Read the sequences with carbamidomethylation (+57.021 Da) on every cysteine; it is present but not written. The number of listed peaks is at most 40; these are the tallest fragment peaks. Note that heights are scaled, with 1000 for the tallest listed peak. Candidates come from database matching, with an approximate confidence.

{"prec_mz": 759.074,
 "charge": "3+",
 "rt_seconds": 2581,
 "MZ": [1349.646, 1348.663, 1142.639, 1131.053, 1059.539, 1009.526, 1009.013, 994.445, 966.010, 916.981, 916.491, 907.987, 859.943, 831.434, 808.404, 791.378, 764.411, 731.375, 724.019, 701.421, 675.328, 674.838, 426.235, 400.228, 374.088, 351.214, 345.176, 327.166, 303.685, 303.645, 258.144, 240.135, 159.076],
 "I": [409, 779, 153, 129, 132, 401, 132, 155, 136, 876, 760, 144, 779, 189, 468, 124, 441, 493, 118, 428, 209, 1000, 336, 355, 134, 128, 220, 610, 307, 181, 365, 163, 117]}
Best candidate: TGVSVLGTVLPEKDDHNLPGAR
How sure: 90%
Modifications: none | Molecular formula: C98H163N29O33 | Share of listed intensity explained: 64% | Backbone bonds with an ion: 10 of 21 | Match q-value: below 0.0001 | Observed mass: 2274.200 Da | Residues whose order the peaks leave open: T1-G2, T8-V9, P11-D15, H16-L18, P19-R22
Labelled peaks: y4 = 400.228, y7 = 764.411, y12 = 1348.663, y12²⁺ = 674.838, y13²⁺ = 731.375, y15²⁺ = 831.434, y16²⁺ = 859.943, y17²⁺ = 916.491, y18²⁺ = 966.010, y19²⁺ = 1009.526, b2 = 159.076, b3 = 258.144, b4 = 345.176, y17-NH3²⁺ = 907.987, b3-H2O = 240.135, b4-H2O = 327.166, b5-H2O = 426.235

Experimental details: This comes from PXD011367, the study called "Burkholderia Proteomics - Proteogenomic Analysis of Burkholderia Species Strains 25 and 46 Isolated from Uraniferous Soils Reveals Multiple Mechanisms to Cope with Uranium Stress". The sample was obtained from Burkholderia sp. H5.7(2011). The sample: strain: SRS-46; genome: SAMN08567954; material: cells; treatment: untreated (no uranium); dose: 0 µM uranium; time: 1 day; medium: 4 M medium with 0.04% yeast extract. For digestion, trypsin was used. MS used: Q Exactive.